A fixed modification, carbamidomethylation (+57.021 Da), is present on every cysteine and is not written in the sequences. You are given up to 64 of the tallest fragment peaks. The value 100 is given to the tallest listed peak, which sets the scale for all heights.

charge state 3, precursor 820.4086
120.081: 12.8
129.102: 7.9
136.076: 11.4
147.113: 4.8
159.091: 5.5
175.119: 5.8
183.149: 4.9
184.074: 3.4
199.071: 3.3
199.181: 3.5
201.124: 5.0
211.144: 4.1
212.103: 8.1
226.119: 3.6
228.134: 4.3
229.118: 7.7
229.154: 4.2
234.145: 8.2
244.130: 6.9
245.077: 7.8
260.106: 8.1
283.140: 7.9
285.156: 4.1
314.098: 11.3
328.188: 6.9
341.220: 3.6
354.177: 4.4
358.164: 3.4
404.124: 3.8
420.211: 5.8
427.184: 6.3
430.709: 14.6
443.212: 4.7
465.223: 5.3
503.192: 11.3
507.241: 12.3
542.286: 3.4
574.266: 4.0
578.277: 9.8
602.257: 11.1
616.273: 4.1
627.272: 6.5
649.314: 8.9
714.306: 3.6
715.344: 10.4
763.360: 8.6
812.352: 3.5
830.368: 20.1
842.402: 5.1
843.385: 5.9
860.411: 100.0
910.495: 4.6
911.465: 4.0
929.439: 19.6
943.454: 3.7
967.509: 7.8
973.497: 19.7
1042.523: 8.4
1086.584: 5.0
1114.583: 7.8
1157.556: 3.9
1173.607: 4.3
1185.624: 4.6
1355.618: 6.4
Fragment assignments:
mz,ion
147.113,y1
234.145,y2
420.211,y4
507.241,y5
578.277,y6
649.314,y7
763.360,y8
860.411,y9
430.709,y9++
973.497,y10
1086.584,y11
1173.607,y12
260.106,b2
503.192,b4
602.257,b5
715.344,b6
830.368,b7
929.439,b8
1042.523,b9
1157.556,b10
129.102,y1-H2O
842.402,y9-H2O
843.385,y9-NH3
812.352,b7-H2O
1355.618,b12-H2O
574.266,a5
183.149,int IP-CO
201.124,int SL
211.144,int IP
212.103,int PN
229.118,int LD
245.077,int DE
283.140,int PNA
328.188,int DVL
354.177,int PNAA
358.164,int LDE
404.124,int CQD
443.212,int DVLD
Rank 1: VCQDVLDVLDESLIPNAASGESK (confidence 0.99)
Modifications: only the fixed ones | Molecular formula: C103H171N27O40S | Monoisotopic mass: 2458.1897 Da | Mass error: +5.8 ppm | Intensity explained: 73% | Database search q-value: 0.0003 | Order not shown by the fragments: V1-C2, Q3-D4, G20-E21

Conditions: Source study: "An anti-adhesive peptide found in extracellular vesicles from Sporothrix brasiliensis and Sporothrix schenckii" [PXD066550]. The sample was sourced from Sporothrix sp. Digest: trypsin. Instrument used: Orbitrap Exploris 480. Fragmentation used: HCD.